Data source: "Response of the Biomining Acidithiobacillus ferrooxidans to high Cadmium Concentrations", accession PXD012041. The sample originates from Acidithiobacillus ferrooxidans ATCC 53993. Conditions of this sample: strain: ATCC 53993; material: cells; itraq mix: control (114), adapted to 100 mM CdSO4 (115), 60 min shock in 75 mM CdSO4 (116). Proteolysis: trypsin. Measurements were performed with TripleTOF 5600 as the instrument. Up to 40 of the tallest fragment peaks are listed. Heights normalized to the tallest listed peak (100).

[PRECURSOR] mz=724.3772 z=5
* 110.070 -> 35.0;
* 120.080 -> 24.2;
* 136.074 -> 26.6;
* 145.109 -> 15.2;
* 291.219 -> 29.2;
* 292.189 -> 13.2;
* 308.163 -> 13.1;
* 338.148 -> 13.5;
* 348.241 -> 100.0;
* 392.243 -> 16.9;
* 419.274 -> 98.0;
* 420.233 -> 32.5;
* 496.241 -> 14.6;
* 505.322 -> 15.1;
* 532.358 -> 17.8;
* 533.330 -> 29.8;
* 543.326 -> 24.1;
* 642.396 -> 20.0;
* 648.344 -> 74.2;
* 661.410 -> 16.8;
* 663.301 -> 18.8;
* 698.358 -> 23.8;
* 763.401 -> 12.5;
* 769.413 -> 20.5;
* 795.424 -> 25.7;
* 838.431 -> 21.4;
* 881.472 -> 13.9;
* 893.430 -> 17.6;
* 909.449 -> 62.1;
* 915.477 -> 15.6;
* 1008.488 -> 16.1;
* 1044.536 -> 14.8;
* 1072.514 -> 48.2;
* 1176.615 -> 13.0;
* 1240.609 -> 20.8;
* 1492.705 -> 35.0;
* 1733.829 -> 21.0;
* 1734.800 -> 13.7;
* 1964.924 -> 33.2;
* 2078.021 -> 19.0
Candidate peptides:
#1 (+144.10)-FGALDFNYPAHDIETEIVAHETGVSVEIAGK(+144.10) (0.99)
Source protein: CbbQ/NirQ/NorQ/GpvN family protein (p30, Q9X9L2); Protein positions: 169-199; Neutral mass: 3616.850 Da
Assignments: 348.241: y2, 419.274: y3, 648.344: b5, 909.449: b7, 1072.514: b8, 110.070: immonium H, 1492.705: b12, 1964.924: b16, 420.233: b3, 533.330: b4, 291.219: y1, 136.074: immonium Y, 795.424: b6, 120.080: immonium F, 1240.609: b10, 2078.021: b17, 532.358: y4, 392.243: a3, 661.410: y5, 145.109: whole tag, 1044.536: a8, 881.472: a7, 1734.800: b14, 338.148: int. AHE